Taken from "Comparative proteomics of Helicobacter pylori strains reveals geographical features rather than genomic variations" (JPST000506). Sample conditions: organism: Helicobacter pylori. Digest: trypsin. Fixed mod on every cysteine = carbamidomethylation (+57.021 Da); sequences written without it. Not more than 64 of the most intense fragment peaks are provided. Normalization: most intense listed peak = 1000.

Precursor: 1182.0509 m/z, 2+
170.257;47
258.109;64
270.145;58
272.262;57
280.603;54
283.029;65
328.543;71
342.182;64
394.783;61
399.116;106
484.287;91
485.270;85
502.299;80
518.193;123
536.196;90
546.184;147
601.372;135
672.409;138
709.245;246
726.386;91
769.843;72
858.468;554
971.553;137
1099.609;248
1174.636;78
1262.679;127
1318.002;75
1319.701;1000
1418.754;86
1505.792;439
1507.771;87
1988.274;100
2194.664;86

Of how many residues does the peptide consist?
Number of residues: 21.

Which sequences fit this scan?
EDDGFYMSVGYQIGEAVQQVK (prob. 99%)

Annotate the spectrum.
y4: 502.30
y5: 601.37
y6: 672.41
y8: 858.47
y9: 971.55
y10: 1099.61
y11: 1262.68
y12: 1319.70
y13: 1418.75
y14: 1505.79
y4-H2O: 484.29
y4-NH3: 485.27
b4-H2O: 399.12
b5-H2O: 546.18
b6-H2O: 709.25
internal GEA: 258.11

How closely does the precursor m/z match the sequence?
A theoretical m/z of 1182.0466 puts the error at +3.6 ppm.

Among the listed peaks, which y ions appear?
y4, y5, y6, y8, y9, y10, y11, y12, y13 and y14.

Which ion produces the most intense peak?
The m/z 1319.701 peak is y12, meaning the last 12 residues (GYQIGEAVQQVK), charge 1+.

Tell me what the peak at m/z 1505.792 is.
Peak m/z 1505.792 -> y14: the last 14 residues (SVGYQIGEAVQQVK), charge 1+.